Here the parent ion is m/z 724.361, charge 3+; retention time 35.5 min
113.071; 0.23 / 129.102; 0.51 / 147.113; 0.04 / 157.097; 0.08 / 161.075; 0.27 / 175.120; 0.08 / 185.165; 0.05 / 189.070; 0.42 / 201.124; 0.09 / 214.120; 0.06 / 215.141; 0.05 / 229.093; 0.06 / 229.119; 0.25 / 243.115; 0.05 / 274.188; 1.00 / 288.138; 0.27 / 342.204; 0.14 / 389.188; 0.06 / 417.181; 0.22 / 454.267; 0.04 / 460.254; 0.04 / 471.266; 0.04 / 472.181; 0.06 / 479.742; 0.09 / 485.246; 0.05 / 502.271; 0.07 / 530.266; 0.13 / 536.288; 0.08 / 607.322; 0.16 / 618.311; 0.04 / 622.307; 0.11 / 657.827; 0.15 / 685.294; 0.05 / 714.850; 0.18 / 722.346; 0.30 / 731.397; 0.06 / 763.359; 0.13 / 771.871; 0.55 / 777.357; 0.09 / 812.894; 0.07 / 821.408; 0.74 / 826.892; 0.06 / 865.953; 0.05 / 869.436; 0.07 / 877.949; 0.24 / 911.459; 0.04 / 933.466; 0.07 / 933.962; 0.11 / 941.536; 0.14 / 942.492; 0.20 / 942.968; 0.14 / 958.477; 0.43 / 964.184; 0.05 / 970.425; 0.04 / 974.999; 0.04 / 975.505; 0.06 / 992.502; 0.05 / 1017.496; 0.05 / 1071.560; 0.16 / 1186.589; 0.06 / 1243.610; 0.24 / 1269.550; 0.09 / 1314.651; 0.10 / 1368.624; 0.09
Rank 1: GMVELVNNAGDIHVDFADVR (prob. 99%)
Modifications: none | Chemical formula: C93H147N27O31S | Bonds covered: 16 of 19
Fragment annotation: 161.075 [a2+], 175.120 [y1+], 189.070 [b2+], 201.124 [int VE-CO], 214.120 [int VN], 229.093 [int NN], 229.119 [int VE], 274.188 [y2+], 288.138 [b3+], 342.204 [int VEL], 389.188 [a4+], 417.181 [b4+], 460.254 [y4+], 479.742 [y8++], 502.271 [a5+], 530.266 [b5+], 536.288 [y9++], 607.322 [y5+], 622.307 [y11++], 657.827 [y12++], 714.850 [y13++], 722.346 [y6+], 763.359 [y14-NH3++], 771.871 [y14++], 812.894 [y15-NH3++], 869.436 [y16-NH3++], 877.949 [y16++], 933.466 [y17-H2O++], 933.962 [y17-NH3++], 958.477 [y8+], 1071.560 [y9+], 1186.589 [y10+], 1243.610 [y11+], 1314.651 [y12+]

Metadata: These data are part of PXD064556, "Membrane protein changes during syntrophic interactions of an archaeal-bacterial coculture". The study's record names Nitratidesulfovibrio vulgaris str. Hildenborough and Methanococcus maripaludis S2. Sample conditions: treatment: monoculture; material: whole cells; medium: CCMA medium, anaerobic, 37 °C; time: stationary phase. Proteolysis: trypsin. Spectra were recorded on Orbitrap Exploris 480 using HCD fragmentation.